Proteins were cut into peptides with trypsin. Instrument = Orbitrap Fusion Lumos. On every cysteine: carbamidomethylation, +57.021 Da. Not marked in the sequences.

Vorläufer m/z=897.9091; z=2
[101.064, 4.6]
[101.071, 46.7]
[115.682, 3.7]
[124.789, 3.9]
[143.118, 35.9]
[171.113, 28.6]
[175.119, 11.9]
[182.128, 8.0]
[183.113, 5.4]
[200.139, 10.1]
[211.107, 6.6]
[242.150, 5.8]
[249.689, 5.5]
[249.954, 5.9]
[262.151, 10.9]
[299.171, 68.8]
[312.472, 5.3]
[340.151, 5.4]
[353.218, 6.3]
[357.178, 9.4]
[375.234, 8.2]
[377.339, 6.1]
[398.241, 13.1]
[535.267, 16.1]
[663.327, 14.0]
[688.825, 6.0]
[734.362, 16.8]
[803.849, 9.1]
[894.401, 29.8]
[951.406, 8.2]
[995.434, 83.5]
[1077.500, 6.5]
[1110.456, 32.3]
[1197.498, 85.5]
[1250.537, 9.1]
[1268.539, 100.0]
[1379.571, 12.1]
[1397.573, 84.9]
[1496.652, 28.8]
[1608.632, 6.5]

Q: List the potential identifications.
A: GLQVEASDTCAQCLSR
Conf.: high, 99%
Next best: none

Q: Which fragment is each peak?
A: y1+ +R = 175.119; y2+ +S = 262.151; y3+ +L = 375.234; y4+ +C = 535.267; y5+ +Q = 663.327; y6+ +A = 734.362; y7+ +C = 894.401; y8+ +T = 995.434; y9+ +D = 1110.456; y10+ +S = 1197.498; y11+ +A = 1268.539; y12+ +E = 1397.573; y13+ +V = 1496.652; b2+ +GL = 171.113; b3+ +Q = 299.171; b4+ +V = 398.241; y11-H2O+ = 1250.537; y12-H2O+ = 1379.571; y14-H2O++ = 803.849; a2+ = 143.118; int. LQ = 242.150; int. QVE = 357.178; Imm-Q = 101.071

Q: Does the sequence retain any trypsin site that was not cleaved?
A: No missed sites.